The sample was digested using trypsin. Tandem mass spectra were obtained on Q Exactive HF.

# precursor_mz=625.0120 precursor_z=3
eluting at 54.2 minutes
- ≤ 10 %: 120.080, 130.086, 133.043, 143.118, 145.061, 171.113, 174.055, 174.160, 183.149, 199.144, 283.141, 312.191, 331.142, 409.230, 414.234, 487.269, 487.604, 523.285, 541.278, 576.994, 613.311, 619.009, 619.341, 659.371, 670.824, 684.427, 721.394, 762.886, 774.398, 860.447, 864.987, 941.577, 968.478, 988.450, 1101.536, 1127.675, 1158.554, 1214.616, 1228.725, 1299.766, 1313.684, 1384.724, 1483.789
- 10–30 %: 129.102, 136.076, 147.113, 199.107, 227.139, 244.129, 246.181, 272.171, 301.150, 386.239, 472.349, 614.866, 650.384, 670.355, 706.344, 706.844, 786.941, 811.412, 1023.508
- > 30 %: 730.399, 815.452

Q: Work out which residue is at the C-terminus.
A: It is lysine (K).

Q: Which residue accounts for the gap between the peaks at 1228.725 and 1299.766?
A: For a gap of 71.041, the match is alanine (A), with residue mass 71.037.

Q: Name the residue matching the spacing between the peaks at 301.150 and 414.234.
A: Taking the difference yields 113.084, in agreement with leucine or isoleucine (L/I), residue mass 113.084.

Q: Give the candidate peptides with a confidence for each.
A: SGVGIC(cam)ATSVTRPDLLVK
Probability: 99%

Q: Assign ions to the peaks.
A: 815.452 -> y(15) 2+; 730.399 -> y(13) 2+; 650.384 -> y(12) 2+; 786.941 -> y(14) 2+; 301.150 -> b(4); 129.102 -> y(1)-H2O; 147.113 -> y(1); 386.239 -> a(5); 614.866 -> y(11) 2+; 244.129 -> b(3); 472.349 -> y(4); 246.181 -> y(2); 171.113 -> int(GI); 619.341 -> p-NH3 3+; 143.118 -> int(GI-CO); 1228.725 -> y(11); 619.009 -> p-H2O 3+; 145.061 -> b(2); 1299.766 -> y(12); 1127.675 -> y(10); 130.086 -> y(1)-NH3; 331.142 -> int(GIC(cam)); 414.234 -> b(5); 941.577 -> y(8); 864.987 -> y(16) 2+; 576.994 -> y(16) 3+; 133.043 -> Imm-C(cam); 283.141 -> b(4)-H2O; 684.427 -> y(6); 721.394 -> y(13)-H2O 2+